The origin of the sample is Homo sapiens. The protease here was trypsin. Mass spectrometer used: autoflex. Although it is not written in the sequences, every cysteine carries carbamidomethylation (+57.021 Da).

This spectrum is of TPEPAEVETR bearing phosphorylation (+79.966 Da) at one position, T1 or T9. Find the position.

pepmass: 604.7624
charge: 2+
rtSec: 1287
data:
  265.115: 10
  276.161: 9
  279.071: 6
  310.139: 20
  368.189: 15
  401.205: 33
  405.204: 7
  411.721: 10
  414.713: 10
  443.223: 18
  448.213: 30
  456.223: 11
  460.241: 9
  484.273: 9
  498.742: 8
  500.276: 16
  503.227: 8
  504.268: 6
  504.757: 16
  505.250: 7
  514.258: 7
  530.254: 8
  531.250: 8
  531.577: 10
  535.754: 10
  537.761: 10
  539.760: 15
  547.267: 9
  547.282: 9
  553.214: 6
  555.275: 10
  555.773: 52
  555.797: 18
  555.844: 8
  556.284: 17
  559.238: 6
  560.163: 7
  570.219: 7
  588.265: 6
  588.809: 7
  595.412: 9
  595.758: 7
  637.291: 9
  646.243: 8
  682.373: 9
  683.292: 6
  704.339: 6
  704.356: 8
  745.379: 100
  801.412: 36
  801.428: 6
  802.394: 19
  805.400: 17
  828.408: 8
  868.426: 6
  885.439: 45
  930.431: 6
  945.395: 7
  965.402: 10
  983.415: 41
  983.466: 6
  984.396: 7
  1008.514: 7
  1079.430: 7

What is seen for y2 at 276.161, y7^2 at 401.205 and y7 at 801.412 fits T1 and does not fit T9. Site = T1; peptide = T[Phospho]PEPAEVETR.

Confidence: very high, 99%
Peak annotations:
ion	m/z
y2	276.161
b2	279.071
b3-H3PO4	310.139
y7^2	401.205
y3	405.204
y4	504.268
y9-H2O^2	505.250
y9^2	514.258
prec-H3PO4^2	555.773
prec-H2O^2	595.758
y6	704.356
y7	801.412
y8	930.431